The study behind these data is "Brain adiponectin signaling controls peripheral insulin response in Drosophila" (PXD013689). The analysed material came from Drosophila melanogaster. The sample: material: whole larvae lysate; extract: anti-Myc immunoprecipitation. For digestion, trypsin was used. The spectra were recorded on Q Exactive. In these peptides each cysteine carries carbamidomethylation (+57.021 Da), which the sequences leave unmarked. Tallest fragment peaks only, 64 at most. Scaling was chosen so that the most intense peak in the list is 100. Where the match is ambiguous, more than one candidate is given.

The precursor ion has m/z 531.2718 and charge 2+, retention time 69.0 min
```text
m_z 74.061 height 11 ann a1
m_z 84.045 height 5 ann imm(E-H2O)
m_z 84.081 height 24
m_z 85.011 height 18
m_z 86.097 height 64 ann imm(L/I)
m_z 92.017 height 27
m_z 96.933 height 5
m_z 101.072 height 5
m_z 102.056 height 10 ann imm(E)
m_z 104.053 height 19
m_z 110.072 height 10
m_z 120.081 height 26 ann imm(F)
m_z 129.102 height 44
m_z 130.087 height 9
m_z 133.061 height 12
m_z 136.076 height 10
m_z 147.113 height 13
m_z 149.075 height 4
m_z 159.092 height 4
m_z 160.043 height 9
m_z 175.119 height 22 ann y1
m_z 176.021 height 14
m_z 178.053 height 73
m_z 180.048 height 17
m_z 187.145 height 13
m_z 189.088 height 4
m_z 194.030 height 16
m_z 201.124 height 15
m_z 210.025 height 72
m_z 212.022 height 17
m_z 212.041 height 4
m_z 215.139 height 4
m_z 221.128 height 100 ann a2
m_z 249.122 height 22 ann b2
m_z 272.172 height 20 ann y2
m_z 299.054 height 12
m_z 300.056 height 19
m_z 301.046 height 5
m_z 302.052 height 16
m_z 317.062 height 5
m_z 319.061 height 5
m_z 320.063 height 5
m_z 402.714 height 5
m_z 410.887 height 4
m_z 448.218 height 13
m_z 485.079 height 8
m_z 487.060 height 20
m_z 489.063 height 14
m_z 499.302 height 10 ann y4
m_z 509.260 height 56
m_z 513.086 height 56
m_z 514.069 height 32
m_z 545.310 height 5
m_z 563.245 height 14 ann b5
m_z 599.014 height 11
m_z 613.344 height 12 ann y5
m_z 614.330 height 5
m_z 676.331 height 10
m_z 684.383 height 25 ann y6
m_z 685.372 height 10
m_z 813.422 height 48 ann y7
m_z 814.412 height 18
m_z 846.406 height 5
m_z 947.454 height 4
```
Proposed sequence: TFEANNLPR
Conf.: 0.99
Modifications: none
Calculated monoisotopic mass: 1060.5302 Da
Backbone bonds with an ion: 6 of 8
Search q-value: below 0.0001
From protein: GH10002p (Dmel\CG6013, Q9VE08)
Taxon: Drosophila melanogaster
Precursor neutral mass: 1060.529 Da